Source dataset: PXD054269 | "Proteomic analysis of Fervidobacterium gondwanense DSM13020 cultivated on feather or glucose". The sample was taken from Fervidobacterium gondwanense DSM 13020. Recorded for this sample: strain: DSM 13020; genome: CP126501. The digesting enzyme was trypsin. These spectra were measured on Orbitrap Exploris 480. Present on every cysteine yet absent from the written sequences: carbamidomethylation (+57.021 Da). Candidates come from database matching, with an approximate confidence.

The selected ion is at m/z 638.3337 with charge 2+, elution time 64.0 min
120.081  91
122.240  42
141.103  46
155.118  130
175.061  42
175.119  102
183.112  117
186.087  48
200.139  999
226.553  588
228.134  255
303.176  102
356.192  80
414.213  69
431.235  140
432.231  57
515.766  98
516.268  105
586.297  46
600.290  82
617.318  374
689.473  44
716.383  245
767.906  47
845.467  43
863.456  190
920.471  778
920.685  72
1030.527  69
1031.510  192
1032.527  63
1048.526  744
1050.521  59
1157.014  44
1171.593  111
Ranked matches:
1. NIQGFVWQGAR (high, 99%)
Modified residues: none
Chemical formula: C58H86N18O15
Calculated monoisotopic mass: 1274.6520 Da
Mass error: +0.7 ppm
Share of listed intensity explained: 72%
Cleavages seen: 8 of 10
From protein: Carbohydrate ABC transporter substrate-binding protein, CUT1 family (SAMN02745226_00049, A0A1M7RR52)
Position in protein: 173-183
Species: Fervidobacterium gondwanense
Ion assignments: 120.081 F immonium; 175.119 y1; 186.087 QG internal; 200.139 a2; 228.134 b2; 303.176 y3; 356.192 b3; 414.213 y4-17; 431.235 y4; 432.231 y7^2; 600.290 y5-17; 617.318 y5; 716.383 y6; 863.456 y7; 920.471 y8; 1031.510 y9-17; 1048.526 y9